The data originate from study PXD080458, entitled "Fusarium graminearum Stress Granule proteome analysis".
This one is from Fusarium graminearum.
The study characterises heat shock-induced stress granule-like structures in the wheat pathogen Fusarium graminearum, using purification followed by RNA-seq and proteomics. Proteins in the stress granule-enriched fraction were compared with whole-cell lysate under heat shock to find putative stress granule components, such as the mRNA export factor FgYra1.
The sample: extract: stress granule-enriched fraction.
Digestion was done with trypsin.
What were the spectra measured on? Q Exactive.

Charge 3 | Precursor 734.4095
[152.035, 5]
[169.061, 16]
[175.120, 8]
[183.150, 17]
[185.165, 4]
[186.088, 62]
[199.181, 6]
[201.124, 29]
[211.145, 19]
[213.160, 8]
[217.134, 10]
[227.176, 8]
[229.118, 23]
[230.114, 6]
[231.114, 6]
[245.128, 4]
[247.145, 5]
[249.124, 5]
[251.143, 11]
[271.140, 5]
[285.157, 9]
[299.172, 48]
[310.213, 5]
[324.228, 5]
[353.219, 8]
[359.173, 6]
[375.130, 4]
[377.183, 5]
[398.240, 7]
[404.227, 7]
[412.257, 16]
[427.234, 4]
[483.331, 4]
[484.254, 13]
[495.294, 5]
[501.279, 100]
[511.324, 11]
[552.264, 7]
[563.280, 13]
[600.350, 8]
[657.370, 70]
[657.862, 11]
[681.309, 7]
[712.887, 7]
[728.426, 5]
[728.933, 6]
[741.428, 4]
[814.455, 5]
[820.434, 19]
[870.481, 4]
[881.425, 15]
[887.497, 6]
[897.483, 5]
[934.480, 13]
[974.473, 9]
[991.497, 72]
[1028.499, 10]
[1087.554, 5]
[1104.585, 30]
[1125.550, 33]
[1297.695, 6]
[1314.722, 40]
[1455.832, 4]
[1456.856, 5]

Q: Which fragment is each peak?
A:
175.120	y1
404.227	y4
501.279	y5
251.143	y5++
600.350	y6
657.370	y7
820.434	y8
934.480	y9
991.497	y10
1104.585	y11
1314.722	y13
657.862	y13++
186.088	b2
299.172	b3
412.257	b4
511.324	b5
887.497	b8
484.254	y5-NH3
974.473	y10-NH3
1087.554	y11-NH3
1297.695	y13-NH3
712.887	y14-H2O++
169.061	b2-NH3
741.428	b7-H2O
870.481	b8-NH3
483.331	a5
183.150	int. PL-CO
185.165	int. LV-CO
199.181	int. IL-CO
211.145	int. PL
213.160	int. LV
227.176	int. IL
230.114	int. TQ
231.114	int. FT-H2O
247.145	int. VF
249.124	int. FT
285.157	int. IGN
324.228	int. PLI
359.173	int. FTQ-H2O
377.183	int. FTQ
398.240	int. LIGN
495.294	int. PLIGN

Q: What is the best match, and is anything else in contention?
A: GQILVFTQPLIGNYGVPSAAR
Assignment confidence: 99%
Probable second peptide in the scan: DIIPFSIEFEEK, charge 2, m/z 733.87; its peaks: b2 229.118, y4 552.264, y5 681.309, y7 881.425, y8 1028.499, y9 1125.550